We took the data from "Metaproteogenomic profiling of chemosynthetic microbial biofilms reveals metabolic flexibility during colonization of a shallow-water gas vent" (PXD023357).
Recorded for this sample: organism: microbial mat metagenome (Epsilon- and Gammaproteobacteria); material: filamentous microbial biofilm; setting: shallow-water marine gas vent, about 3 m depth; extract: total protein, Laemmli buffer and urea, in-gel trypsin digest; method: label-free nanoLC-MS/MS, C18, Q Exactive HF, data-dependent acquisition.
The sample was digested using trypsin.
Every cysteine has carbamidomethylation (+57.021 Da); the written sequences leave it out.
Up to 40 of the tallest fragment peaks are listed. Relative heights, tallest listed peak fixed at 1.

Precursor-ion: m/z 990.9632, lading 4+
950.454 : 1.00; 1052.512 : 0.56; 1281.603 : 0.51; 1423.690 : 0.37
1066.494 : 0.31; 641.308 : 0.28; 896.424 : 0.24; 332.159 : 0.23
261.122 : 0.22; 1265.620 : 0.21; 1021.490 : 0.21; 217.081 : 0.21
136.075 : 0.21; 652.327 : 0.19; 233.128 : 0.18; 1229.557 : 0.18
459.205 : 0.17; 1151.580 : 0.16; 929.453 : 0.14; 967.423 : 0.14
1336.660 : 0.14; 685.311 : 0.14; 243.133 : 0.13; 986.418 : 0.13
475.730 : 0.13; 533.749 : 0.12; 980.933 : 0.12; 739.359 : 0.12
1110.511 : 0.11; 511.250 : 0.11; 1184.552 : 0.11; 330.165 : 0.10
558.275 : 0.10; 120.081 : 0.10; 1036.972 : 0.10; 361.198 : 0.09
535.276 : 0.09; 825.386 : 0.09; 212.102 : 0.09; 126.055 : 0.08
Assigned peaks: 950.45 = y9 | 1281.60 = y12 | 1066.49 = b9 | 641.31 = y12++ | 332.16 = PYA internal | 261.12 = PY internal | 1021.49 = y10 | 217.08 = TD internal | 136.08 = imm Y | 652.33 = y6 | 233.13 = PY-CO internal | 1229.56 = b10 | 459.21 = ETDL internal | 967.42 = b8 | 685.31 = b12-H2O++ | 475.73 = y9++ | 533.75 = b9++ | 739.36 = y7 | 1110.51 = b19++ | 511.25 = y10++ | 1184.55 = y11 | 330.17 = TDL internal | 120.08 = imm F | 1036.97 = b18++ | 535.28 = b4 | 212.10 = PN internal
Sequence: FHHISTDEVYGTLNETDLFTEETPYAPNSPYSASK
Certainty: probable
Formula: C177H254N42O62; Monoisotopic mass: 3959.8014 Da; Backbone bonds with an ion: 12 of 34